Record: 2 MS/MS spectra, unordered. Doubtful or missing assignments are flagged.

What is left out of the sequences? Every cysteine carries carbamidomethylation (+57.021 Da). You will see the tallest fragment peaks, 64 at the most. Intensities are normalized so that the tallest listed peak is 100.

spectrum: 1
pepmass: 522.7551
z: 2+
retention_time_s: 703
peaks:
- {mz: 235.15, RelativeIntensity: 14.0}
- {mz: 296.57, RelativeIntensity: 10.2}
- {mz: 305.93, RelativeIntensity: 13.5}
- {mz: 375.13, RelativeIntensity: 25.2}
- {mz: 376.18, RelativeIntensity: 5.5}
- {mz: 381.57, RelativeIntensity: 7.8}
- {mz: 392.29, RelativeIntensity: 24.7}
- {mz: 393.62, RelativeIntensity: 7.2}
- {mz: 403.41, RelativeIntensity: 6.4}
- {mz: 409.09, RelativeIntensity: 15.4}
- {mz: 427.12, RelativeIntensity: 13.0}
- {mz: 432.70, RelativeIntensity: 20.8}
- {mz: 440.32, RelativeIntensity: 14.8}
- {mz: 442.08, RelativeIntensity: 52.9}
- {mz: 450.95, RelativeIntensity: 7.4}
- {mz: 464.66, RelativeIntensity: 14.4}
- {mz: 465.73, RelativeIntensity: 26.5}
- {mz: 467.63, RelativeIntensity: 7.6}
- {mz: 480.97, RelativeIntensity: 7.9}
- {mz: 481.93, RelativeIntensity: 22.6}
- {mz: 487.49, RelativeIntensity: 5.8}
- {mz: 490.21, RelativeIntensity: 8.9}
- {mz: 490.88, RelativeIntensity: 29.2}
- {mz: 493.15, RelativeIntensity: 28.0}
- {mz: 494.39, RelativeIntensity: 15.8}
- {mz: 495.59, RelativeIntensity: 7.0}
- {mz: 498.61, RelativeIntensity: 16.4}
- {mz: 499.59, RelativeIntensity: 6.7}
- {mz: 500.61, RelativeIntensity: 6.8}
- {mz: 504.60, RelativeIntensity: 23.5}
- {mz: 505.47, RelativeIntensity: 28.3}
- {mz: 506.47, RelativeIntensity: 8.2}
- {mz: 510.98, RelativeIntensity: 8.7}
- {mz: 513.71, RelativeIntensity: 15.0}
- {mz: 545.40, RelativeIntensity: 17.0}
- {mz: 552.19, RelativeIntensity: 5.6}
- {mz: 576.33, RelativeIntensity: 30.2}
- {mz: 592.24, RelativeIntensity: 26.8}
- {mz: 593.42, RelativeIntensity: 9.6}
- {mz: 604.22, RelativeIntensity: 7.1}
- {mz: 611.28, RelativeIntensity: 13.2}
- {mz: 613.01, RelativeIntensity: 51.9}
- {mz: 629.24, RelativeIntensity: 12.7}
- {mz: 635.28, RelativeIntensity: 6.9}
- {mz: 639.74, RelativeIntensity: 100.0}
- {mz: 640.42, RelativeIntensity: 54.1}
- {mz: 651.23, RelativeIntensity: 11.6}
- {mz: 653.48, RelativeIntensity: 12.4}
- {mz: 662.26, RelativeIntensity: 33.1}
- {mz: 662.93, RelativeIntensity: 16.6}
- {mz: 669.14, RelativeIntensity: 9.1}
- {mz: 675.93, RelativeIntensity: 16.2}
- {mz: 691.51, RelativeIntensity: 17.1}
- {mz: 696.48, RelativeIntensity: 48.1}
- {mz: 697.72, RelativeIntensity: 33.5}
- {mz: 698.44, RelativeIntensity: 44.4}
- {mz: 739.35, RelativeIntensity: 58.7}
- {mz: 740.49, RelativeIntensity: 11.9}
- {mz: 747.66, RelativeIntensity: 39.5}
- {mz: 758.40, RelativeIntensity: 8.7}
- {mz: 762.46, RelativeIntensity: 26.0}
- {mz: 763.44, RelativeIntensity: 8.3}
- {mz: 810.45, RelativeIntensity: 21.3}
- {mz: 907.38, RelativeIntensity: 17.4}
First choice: M[+15.9949]SAYAISASK
Certainty: confident, 99%
Interpreted peaks:
* 235.15 = b2
* 305.93 = b3
* 375.13 = y4-NH3
* 376.18 = y4-NH3 iso1
* 392.29 = y4
* 487.49 = y5-H2O
* 505.47 = y5
* 506.47 = y5 iso1
* 513.71 = precursor-H2O^2
* 576.33 = y6
* 635.28 = b6-H2O
* 653.48 = b6
* 739.35 = y7
* 810.45 = y8

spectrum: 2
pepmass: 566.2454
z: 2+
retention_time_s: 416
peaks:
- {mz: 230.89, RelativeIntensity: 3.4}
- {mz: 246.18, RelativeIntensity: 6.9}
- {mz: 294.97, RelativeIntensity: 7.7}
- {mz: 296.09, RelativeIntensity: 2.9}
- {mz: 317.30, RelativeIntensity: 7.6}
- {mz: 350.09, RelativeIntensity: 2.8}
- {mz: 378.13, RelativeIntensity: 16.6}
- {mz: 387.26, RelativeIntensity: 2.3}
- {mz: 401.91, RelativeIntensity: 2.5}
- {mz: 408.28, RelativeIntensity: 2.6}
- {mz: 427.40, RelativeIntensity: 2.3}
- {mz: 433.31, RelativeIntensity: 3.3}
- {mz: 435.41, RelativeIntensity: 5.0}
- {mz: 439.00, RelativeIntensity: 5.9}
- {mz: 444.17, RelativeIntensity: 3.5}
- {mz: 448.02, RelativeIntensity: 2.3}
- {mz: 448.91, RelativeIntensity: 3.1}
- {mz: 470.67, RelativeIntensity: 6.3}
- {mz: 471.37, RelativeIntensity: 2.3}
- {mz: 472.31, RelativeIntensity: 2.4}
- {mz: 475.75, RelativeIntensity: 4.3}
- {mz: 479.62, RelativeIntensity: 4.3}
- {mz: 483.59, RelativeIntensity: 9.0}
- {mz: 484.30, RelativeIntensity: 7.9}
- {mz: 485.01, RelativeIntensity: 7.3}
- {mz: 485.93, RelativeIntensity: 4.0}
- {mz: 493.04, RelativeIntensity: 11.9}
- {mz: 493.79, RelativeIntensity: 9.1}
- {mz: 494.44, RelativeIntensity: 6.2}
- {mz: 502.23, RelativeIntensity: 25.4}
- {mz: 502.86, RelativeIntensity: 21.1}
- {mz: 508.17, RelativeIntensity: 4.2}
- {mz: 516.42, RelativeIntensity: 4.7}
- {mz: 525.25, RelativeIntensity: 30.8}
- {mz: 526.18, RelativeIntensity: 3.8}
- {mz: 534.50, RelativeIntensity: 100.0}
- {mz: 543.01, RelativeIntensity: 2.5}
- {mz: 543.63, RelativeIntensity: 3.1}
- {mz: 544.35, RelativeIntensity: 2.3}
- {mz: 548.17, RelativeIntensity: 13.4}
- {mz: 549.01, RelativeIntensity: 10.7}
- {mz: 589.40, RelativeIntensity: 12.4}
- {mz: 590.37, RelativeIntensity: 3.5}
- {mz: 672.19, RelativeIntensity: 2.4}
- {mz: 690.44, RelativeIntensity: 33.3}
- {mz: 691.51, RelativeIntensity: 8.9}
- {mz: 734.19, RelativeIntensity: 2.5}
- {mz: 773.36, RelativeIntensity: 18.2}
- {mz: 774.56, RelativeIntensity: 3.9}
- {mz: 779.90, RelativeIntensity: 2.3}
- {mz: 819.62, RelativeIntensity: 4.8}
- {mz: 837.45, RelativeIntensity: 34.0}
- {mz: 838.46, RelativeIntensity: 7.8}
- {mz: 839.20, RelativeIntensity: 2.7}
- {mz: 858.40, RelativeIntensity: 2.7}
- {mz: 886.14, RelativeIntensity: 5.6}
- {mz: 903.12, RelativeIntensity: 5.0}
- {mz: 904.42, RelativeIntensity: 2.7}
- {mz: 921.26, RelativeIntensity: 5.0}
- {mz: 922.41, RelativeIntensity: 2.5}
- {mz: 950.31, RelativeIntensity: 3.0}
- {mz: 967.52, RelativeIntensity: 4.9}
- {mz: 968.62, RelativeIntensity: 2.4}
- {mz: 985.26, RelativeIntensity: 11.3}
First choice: unidentified

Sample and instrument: Biological source: Saccharomyces cerevisiae. Yeast extract treated with S-nitrosoglutathione; biotin switch labelling, avidin resin pull-down, SDS-PAGE separation, in-gel trypsin digestion; LC-MS/MS on LTQ Orbitrap XL. enzyme=trypsin. Spectra were recorded on LTQ Orbitrap XL using CID fragmentation. Fragment masses are of low resolution, good to about 0.5 m/z.